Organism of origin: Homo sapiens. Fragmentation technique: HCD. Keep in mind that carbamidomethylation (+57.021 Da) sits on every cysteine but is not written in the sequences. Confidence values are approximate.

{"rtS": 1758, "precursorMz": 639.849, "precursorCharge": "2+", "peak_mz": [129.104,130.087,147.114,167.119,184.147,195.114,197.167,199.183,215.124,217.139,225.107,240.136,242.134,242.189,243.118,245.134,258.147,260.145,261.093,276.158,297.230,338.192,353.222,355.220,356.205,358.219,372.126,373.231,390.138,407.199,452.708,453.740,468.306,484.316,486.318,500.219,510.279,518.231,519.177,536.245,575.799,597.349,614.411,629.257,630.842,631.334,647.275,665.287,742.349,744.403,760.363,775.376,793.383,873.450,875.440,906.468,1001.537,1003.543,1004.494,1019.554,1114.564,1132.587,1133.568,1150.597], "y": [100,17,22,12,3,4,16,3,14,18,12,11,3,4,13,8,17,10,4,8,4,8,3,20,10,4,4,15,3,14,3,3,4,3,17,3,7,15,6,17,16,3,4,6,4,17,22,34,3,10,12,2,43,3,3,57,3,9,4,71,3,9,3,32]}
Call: KMILKEEMEK, firm
PTMs: none
Calculated mass: 1277.6723 Da
Explained intensity: 83%
Protein: Dematin (DMTN, Q08495)
Species: Homo sapiens
Precursor neutral mass: 1277.683 Da
Peak labels: [(147.11, "y1"), (276.16, "y2"), (407.20, "y3"), (536.25, "y4"), (665.29, "y5"), (793.38, "y6"), (906.47, "y7"), (453.74, "y7^2"), (1019.55, "y8"), (510.28, "y8^2"), (1150.60, "y9"), (575.80, "y9^2"), (260.15, "b2"), (373.23, "b3"), (486.32, "b4"), (614.41, "b5"), (1003.54, "b8"), (1132.59, "b9"), (129.10, "y1-H2O"), (130.09, "y1-NH3"), (258.15, "y2-H2O"), (518.23, "y4-H2O"), (647.28, "y5-H2O"), (775.38, "y6-H2O"), (1001.54, "y8-H2O"), (1133.57, "y9-NH3"), (242.13, "b2-H2O"), (243.12, "b2-NH3"), (355.22, "b3-H2O"), (356.21, "b3-NH3"), (468.31, "b4-H2O"), (1114.56, "b9-H2O"), (630.84, "parent-H2O^2"), (631.33, "parent-NH3^2"), (217.14, "internal-MI-CO"), (242.19, "internal-LK"), (245.13, "internal-MI"), (261.09, "internal-EM"), (358.22, "internal-MIL"), (372.13, "internal-EEM-H2O"), (390.14, "internal-EEM"), (484.32, "internal-ILKE"), (519.18, "internal-EEME")]